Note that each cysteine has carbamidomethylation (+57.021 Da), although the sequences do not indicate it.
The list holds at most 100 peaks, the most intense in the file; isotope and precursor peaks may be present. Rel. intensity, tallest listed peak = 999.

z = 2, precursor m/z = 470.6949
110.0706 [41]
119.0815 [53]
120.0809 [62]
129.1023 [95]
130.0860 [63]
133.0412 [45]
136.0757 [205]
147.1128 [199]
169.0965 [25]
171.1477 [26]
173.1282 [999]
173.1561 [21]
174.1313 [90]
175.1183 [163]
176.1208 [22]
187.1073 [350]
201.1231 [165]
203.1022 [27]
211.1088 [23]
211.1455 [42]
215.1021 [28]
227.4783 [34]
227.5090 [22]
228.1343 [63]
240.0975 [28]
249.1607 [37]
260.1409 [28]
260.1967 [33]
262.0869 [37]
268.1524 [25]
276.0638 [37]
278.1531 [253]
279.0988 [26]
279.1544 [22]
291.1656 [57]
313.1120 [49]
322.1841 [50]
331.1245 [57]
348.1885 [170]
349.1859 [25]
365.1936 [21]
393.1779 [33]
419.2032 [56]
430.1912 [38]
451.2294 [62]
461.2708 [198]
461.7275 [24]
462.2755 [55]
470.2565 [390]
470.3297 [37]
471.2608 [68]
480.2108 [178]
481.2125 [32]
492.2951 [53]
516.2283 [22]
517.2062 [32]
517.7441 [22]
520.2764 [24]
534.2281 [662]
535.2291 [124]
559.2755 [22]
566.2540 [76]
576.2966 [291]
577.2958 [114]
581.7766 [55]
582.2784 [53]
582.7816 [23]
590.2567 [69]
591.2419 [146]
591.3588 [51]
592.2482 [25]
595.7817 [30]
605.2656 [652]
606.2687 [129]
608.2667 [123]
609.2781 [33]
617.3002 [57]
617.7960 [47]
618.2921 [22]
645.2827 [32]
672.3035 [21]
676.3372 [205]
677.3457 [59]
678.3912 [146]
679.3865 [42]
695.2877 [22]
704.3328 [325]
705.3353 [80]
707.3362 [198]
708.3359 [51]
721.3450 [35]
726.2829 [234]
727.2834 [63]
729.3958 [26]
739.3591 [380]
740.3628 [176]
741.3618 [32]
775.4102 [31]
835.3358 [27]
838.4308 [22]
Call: DVCDEFR
Conf.: fairly confident, 90%
Modifications: only the fixed ones | Molecular formula: C38H57N11O15S | Calculated mass: 939.3756 Da | Intensity explained: 11% | Cleavages seen: 5 of 6 | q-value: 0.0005 | Residues whose order the peaks leave open: D1-V2
What each peak is: 120.0809 (imm(F)) | 133.0412 (imm(C(cam))) | 175.1183 (y1) | 176.1208 (y1 M+1) | 187.1073 (a2) | 215.1021 (b2) | 322.1841 (y2) | 451.2294 (y3) | 566.2540 (y4) | 726.2829 (y5) | 727.2834 (y5 M+1)

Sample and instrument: Sampled organism(s): Bos taurus. The sample: strain: Holstein; material: rumen epithelium. Digestion protease: trypsin. Acquisition details: instrument Q Exactive HF, fragmentation HCD.